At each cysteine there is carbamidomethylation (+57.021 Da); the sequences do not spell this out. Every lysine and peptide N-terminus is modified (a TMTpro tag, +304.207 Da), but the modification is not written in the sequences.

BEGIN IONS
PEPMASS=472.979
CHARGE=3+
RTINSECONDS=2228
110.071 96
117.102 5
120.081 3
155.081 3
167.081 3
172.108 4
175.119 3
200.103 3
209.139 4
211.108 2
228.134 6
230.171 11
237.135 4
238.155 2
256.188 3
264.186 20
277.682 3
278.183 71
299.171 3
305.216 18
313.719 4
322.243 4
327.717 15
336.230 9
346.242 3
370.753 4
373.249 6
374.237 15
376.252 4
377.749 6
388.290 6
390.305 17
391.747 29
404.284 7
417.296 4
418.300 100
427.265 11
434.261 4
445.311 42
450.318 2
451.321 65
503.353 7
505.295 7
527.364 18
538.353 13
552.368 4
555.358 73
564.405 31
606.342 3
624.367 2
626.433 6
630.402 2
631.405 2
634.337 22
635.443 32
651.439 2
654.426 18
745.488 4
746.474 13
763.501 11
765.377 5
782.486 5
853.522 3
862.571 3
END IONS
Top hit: LHVQALK
Match confidence: 0.99
PTMs: only the fixed ones
Matched intensity: 73%
Bonds covered: 6 of 6
Organism: Homo sapiens
Order taken from the database: none
Annotation:
110.071 imm. H
172.108 internal QA-CO
200.103 internal QA
209.139 internal HV-CO
228.134 internal VQ
237.135 internal HV
278.183 b2++
299.171 internal VQA
305.216 cleaved tag
327.717 b3++
390.305 a1
391.747 b4++
418.300 b1
427.265 b5++
451.321 y1
527.364 a2
555.358 b2
564.405 y2
626.433 a3
635.443 y3
654.426 b3
745.488 y4-H2O
746.474 y4-NH3
763.501 y4
782.486 b4
853.522 b5
862.571 y5

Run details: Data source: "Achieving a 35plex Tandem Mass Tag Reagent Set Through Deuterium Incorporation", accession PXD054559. The sample analysed here came from Homo sapiens. Cell lysis in 8 M urea/EPPS, reduction (TCEP), alkylation (iodoacetamide), chloroform-methanol precipitation, Lys-C/trypsin digestion, TMTpro/TMTproD labelling with bridge channel, pooling, Sep-Pak desalting; Orbitrap Exploris 480 / Eclipse LC-MS/MS. Experimental condition: material: cells. Digest: trypsin. The peptide ions were fragmented by HCD.